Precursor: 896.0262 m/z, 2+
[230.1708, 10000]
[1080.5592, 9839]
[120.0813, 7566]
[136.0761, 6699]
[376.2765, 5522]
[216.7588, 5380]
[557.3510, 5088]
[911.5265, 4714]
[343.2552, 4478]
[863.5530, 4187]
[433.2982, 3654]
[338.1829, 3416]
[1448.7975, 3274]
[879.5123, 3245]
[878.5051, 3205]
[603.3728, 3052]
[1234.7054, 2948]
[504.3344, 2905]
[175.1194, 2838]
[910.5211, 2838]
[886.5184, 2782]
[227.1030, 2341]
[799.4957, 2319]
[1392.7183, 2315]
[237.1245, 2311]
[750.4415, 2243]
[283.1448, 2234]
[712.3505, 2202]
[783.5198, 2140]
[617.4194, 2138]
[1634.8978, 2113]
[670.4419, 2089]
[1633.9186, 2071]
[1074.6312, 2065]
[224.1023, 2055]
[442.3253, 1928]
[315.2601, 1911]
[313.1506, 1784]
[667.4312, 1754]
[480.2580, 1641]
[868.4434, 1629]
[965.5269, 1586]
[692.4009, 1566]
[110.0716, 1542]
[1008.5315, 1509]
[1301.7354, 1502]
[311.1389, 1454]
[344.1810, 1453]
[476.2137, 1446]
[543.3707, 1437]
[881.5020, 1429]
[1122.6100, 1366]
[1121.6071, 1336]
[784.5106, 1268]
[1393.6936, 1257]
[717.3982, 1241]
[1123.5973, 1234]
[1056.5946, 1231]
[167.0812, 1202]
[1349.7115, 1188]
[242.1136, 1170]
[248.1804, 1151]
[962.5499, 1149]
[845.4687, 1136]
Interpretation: (tmt)-IVDIIYQPQAVFR, 99%
Calculated mass: 1790.0293 Da
Precursor mass error: +4.7 ppm
Bonds covered: 8 of 12
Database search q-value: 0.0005
Neutral mass: 1790.038 Da
Order taken from the database: P8-F12
Peak assignments:
[230.1708, 10000] <cleaved tag>
[1080.5592, 9839] <n/a>
[120.0813, 7566] <imm F>
[136.0761, 6699] <imm Y>
[376.2765, 5522] <n/a>
[216.7588, 5380] <n/a>
[557.3510, 5088] <b3>
[911.5265, 4714] <n/a>
[343.2552, 4478] <b1>
[863.5530, 4187] <n/a>
[433.2982, 3654] <n/a>
[338.1829, 3416] <n/a>
[1448.7975, 3274] <y12>
[879.5123, 3245] <n/a>
[878.5051, 3205] <n/a>
[603.3728, 3052] <n/a>
[1234.7054, 2948] <y10>
[504.3344, 2905] <n/a>
[175.1194, 2838] <y1>
[910.5211, 2838] <n/a>
[886.5184, 2782] <n/a>
[227.1030, 2341] <n/a>
[799.4957, 2319] <n/a>
[1392.7183, 2315] <n/a>
[237.1245, 2311] <n/a>
[750.4415, 2243] <n/a>
[283.1448, 2234] <n/a>
[712.3505, 2202] <n/a>
[783.5198, 2140] <b5>
[617.4194, 2138] <n/a>
[1634.8978, 2113] <n/a>
[670.4419, 2089] <b4>
[1633.9186, 2071] <n/a>
[1074.6312, 2065] <b7>
[224.1023, 2055] <n/a>
[442.3253, 1928] <b2>
[315.2601, 1911] <a1>
[313.1506, 1784] <n/a>
[667.4312, 1754] <n/a>
[480.2580, 1641] <n/a>
[868.4434, 1629] <n/a>
[965.5269, 1586] <n/a>
[692.4009, 1566] <n/a>
[110.0716, 1542] <n/a>
[1008.5315, 1509] <y8>
[1301.7354, 1502] <n/a>
[311.1389, 1454] <n/a>
[344.1810, 1453] <n/a>
[476.2137, 1446] <n/a>
[543.3707, 1437] <n/a>
[881.5020, 1429] <n/a>
[1122.6100, 1366] <y9 iso1>
[1121.6071, 1336] <y9>
[784.5106, 1268] <n/a>
[1393.6936, 1257] <n/a>
[717.3982, 1241] <y6>
[1123.5973, 1234] <n/a>
[1056.5946, 1231] <n/a>
[167.0812, 1202] <n/a>
[1349.7115, 1188] <y11>
[242.1136, 1170] <n/a>
[248.1804, 1151] <n/a>
[962.5499, 1149] <n/a>
[845.4687, 1136] <y7>

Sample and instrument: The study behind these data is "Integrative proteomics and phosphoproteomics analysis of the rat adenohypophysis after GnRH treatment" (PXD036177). The biological material was derived from Rattus norvegicus. Experimental condition: material: adenohypophysis; multiplexed conditions: negative control and GnRH (gonadorelin) treated. Digestion: trypsin. Run on Q Exactive HF, fragmented with HCD.